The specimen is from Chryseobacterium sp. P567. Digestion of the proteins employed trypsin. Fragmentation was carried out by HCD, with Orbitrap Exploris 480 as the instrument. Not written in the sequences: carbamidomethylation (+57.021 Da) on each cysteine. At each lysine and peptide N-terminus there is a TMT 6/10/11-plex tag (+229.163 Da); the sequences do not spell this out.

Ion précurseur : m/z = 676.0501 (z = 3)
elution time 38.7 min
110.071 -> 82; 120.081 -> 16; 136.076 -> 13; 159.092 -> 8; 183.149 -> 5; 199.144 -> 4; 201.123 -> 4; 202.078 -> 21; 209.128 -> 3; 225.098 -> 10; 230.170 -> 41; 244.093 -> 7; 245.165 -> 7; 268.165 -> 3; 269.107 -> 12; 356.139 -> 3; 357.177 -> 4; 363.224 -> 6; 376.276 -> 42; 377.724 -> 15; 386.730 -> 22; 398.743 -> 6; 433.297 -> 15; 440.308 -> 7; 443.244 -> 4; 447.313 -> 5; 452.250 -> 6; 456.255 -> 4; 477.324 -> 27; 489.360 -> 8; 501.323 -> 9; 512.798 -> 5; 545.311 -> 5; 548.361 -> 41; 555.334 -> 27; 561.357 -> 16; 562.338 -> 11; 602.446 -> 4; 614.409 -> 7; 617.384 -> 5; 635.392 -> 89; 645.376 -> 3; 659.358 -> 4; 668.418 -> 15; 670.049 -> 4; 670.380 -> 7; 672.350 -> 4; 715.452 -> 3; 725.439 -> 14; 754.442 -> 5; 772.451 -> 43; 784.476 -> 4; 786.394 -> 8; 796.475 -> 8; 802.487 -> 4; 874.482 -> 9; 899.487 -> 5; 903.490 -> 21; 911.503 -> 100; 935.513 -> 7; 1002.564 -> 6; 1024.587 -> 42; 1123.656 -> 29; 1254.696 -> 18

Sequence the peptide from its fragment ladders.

Charge 3+ and m/z 676.0501 put the neutral mass of the precursor at 2025.128 Da.

Reading from the C-terminal end, the y series starts at water plus a proton (19.018):
y1 376.276: +357.258 = K(+229.16)
y2 477.324: +101.048 = T
y3 548.361: +71.037 = A
y4 635.392: +87.031 = S
y5 772.451: +137.059 = H
y6 903.490: +131.039 = M
y7 1002.564: +99.074 = V
End of the y ladder to MH+: 1023.57 = an unresolved gap

Series: b; read from: N-terminus; start: a proton (1.007):
b2 440.308: +439.301 = a gap that fits L/I + P, after taking off the terminal +229.16 (order open)
b3 555.334: +115.026 = D
b4 668.418: +113.084 = L/I
b5 725.439: +57.021 = G
b6 796.475: +71.036 = A
b7 911.503: +115.028 = D
b8 1024.587: +113.084 = L/I
b9 1123.656: +99.069 = V
b10 1254.696: +131.040 = M

Combined: [439.301 Da]DLGADLVMHSATK. These steps give only the mass of each gap. Mass does not tell L from I, so L stands for either.

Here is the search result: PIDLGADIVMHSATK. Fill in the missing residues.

439.301 = [TMT6plex]-PI (calculated 439.300)
Peptide mass: 2025.133 Da (calculated).

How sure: 0.99
Assigned peaks:
110.071 → Imm-H
225.098 → int. HS
230.170 → cleaved tag
244.093 → int. GAD
269.107 → int. MH
356.139 → int. MHS
357.177 → int. DLGA
376.276 → y1
377.724 → y5-18(2+)
386.730 → y5(2+)
440.308 → b2
443.244 → y6-18(2+)
452.250 → y6(2+)
477.324 → y2
548.361 → y3
555.334 → b3
617.384 → y4-18
635.392 → y4
668.418 → b4
670.049 → parent-18(3+)
670.380 → parent-17(3+)
725.439 → b5
754.442 → y5-18
772.451 → y5
796.475 → b6
903.490 → y6
911.503 → b7
1002.564 → y7
1024.587 → b8
1123.656 → b9
1254.696 → b10